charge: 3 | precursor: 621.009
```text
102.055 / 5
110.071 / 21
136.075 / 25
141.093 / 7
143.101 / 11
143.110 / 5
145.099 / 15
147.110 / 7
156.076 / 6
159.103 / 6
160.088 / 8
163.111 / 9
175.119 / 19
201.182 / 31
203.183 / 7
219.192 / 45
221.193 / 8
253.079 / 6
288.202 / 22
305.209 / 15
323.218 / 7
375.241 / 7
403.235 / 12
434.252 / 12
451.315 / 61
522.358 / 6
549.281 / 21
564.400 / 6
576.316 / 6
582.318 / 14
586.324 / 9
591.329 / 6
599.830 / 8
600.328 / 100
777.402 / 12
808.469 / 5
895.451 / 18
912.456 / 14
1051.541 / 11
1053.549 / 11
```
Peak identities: 451.315 = y1 +K(itraq8) | 564.400 = y2 +L | 808.469 = y4 +DE | 434.252 = b1 +(itraq8)-E | 777.402 = b4 +SQQ | 1053.549 = b6 +YL | 102.055 = imm. E | 136.075 = imm. Y | 305.209 = whole tag
Sequences that fit:
#1 (itraq8)-ESQQYLDELK(itraq8) | 99%
Monoisotopic mass: 1860.0090 Da
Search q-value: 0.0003
Protein: Transforming acidic coiled-coil-containing protein C-terminal domain-containing protein (C7M84_022819, A0A3R7Q249)
Location: 1591-1600
Organism: Penaeus vannamei
Neutral mass: 1860.005 Da
Stretches of unproven order: S2-Q4, Y5-L6, D7-E8

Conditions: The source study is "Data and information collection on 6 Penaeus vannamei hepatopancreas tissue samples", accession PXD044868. The biological source of the sample is Penaeus vannamei. The sample: material: hepatopancreas; treatment: white spot syndrome virus infection; time: 12 h post infection. The sample was digested using trypsin. Measured on Q Exactive HF.